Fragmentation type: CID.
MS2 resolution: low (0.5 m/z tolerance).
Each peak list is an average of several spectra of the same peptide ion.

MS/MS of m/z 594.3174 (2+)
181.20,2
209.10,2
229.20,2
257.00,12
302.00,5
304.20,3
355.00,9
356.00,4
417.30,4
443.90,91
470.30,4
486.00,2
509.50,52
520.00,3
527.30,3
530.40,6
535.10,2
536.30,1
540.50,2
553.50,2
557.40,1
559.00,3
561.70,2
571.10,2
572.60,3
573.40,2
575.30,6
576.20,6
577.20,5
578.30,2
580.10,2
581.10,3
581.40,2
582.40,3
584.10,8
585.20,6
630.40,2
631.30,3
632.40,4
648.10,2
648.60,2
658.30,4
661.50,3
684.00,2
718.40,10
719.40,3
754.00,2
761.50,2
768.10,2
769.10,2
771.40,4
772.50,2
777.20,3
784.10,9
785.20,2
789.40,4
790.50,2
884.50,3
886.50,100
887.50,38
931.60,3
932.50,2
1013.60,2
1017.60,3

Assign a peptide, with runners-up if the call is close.
GLMPAGMLIER [high, 99%]

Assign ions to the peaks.
| m/z | ion |
|---|---|
| 304.20 | y2 |
| 417.30 | y3 |
| 530.40 | y4 |
| 661.50 | y5 |
| 718.40 | y6 |
| 789.40 | y7 |
| 886.50 | y8 |
| 443.90 | y8++ |
| 1017.60 | y9 |
| 509.50 | y9++ |
| 470.30 | b5 |
| 527.30 | b6 |
| 658.30 | b7 |
| 884.50 | b9 |
| 630.40 | a7 |
| 719.40 | y6 M+1 |
| 790.50 | y7 M+1 |
| 887.50 | y8 M+1 |

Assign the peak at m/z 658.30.
Ion: b7. m/z: 658.30. Corresponds to the first 7 residues (GLMPAGM), charge 1+.